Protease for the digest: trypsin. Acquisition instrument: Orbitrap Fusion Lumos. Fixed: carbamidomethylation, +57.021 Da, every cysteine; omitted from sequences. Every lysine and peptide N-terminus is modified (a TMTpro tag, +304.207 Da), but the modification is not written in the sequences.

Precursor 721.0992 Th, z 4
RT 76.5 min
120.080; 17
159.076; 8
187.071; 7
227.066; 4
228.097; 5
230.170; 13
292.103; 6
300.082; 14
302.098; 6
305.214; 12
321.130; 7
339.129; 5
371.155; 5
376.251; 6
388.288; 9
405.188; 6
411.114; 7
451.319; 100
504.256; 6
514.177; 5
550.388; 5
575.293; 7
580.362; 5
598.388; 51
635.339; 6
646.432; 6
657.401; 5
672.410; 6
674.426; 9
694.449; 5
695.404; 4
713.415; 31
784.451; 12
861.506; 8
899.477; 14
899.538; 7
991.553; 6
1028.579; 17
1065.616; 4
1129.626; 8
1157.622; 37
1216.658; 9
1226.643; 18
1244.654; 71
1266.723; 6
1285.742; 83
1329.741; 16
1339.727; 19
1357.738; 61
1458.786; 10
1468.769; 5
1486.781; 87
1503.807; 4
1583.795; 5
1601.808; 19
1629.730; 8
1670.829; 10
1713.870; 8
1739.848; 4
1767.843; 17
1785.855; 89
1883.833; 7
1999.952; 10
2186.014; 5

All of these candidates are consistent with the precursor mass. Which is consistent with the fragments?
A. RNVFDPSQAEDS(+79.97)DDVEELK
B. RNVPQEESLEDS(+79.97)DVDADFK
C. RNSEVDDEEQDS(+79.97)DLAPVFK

Best fit: B
How many b and y ions does each candidate match? 2 for A, 14 for B and 2 for C.

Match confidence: 99%
Fragment ions:
m/z 451.319: y1
m/z 598.388: y2
m/z 713.415: y3
m/z 784.451: y4
m/z 899.477: y5
m/z 674.426: b3
m/z 899.538: b5
m/z 1028.579: b6
m/z 1157.622: b7
m/z 1244.654: b8
m/z 1357.738: b9
m/z 1486.781: b10
m/z 1601.808: b11
m/z 1883.833: b13
m/z 695.404: y3-H2O
m/z 657.401: b3-NH3
m/z 1226.643: b8-H2O
m/z 1339.727: b9-H2O
m/z 1468.769: b10-H2O
m/z 1583.795: b11-H2O
m/z 1670.829: b12-H3PO4
m/z 1785.855: b13-H3PO4
m/z 1999.952: b15-H3PO4
m/z 2186.014: b17-H3PO4
m/z 646.432: a3
m/z 1129.626: a7
m/z 1216.658: a8
m/z 1329.741: a9
m/z 1458.786: a10
m/z 159.076: internal DA-CO
m/z 187.071: internal DA
m/z 302.098: internal DAD
m/z 120.080: imm(F)
m/z 305.214: whole tag